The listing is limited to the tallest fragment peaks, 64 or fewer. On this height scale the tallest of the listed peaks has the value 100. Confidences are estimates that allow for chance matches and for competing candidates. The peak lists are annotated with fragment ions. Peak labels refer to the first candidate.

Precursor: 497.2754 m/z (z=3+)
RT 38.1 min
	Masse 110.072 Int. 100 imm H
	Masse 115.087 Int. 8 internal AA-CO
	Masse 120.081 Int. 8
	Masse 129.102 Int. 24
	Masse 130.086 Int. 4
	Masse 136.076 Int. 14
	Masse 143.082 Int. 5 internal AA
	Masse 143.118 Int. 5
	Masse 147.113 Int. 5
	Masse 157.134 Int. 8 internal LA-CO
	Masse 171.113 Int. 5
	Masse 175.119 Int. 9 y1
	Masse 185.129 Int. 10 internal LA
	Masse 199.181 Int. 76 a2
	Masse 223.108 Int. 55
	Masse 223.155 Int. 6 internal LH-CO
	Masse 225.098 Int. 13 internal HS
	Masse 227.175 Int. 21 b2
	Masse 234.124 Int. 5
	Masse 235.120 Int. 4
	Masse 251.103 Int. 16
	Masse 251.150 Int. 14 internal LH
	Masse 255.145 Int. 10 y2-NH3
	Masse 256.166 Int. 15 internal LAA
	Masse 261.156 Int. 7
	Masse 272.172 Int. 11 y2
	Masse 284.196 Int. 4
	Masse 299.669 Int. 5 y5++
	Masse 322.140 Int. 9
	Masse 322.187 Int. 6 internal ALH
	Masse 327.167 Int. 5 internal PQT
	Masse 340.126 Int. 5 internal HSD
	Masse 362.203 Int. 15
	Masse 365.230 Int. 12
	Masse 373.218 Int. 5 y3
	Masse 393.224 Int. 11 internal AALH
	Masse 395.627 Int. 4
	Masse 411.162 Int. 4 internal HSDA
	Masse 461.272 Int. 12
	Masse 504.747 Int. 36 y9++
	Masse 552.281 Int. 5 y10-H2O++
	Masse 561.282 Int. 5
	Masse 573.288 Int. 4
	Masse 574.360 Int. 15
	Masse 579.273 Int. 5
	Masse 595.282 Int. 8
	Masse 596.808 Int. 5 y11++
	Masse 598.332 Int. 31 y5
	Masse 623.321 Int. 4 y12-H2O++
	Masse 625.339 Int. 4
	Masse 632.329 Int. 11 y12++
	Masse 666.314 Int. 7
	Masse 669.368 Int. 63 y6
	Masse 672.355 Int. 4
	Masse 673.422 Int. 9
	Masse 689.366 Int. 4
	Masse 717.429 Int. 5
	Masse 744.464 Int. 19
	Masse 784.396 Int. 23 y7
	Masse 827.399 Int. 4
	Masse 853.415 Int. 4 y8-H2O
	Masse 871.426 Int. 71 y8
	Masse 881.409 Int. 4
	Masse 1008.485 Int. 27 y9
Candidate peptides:
1. LLAALHSDAPQTPR - confident
Calculated monoisotopic mass: 1488.8049 Da
Matched intensity: 67%
Cleavages seen: 10 of 13
Measured neutral mass: 1488.804 Da
Residues the ladder does not order: A4-L5, P10-Q11

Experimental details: Enzyme: trypsin. The spectra come from Q Exactive, and fragmentation was by HCD.